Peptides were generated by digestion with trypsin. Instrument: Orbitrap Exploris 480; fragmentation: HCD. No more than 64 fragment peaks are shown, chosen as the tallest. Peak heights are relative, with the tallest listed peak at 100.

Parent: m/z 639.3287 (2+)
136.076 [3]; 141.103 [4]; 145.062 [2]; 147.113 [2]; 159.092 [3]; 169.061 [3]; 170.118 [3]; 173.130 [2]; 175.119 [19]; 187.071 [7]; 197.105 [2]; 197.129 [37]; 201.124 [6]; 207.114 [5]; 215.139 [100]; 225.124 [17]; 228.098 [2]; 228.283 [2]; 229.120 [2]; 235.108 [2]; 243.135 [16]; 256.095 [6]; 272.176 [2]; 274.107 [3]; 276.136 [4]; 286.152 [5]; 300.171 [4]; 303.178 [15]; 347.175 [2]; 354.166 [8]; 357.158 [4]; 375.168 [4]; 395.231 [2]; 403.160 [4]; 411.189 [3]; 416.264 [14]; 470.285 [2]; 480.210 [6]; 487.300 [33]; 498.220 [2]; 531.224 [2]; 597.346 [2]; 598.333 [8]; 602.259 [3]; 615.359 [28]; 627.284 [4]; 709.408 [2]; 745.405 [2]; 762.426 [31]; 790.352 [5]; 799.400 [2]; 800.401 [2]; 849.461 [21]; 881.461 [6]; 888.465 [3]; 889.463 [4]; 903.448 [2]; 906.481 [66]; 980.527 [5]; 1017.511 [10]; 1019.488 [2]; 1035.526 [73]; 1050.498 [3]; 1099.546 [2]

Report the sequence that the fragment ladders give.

Neutral precursor mass: 1276.643 Da, from m/z 639.3287 at charge 2+.

Reading from the C-terminal end, the y series starts at water plus a proton (19.018):
y1 175.119: +156.101 = R
y2 303.178: +128.059 = Q
y3 416.264: +113.086 = L/I
y4 487.300: +71.036 = A
y5 615.359: +128.059 = Q
y6 762.426: +147.067 = F
y7 849.461: +87.035 = S
y8 906.481: +57.020 = G
y9 1035.526: +129.045 = E
Going from the last y ion to the whole peptide (MH+): 242.12 = possibly E + L/I, or K + N (order not shown)

Partial sequence: [242.12]EGSFQALQR. Leu and Ile weigh the same, so both are written L.

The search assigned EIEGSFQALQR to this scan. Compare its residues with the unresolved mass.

- EI: calculated 242.127, observed 242.12
The whole peptide comes to 1276.641 Da, against 1276.643 measured.

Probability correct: 0.99
Annotated peaks:
internal-GS: 145.062
internal-EG-H2O: 169.061
y(1): 175.119
internal-EG: 187.071
internal-SF-CO: 207.114
a(2): 215.139
b(2)-H2O: 225.124
internal-SF: 235.108
b(2): 243.135
internal-FQ: 276.136
y(2)-NH3: 286.152
y(2): 303.178
internal-FQA: 347.175
b(3)-H2O: 354.166
b(4)-H2O: 411.189
y(3): 416.264
y(4): 487.300
b(5)-H2O: 498.220
y(5)-NH3: 598.333
y(5): 615.359
y(6)-NH3: 745.405
y(6): 762.426
y(7): 849.461
y(8)-H2O: 888.465
y(8)-NH3: 889.463
y(8): 906.481
y(9)-H2O: 1017.511
y(9): 1035.526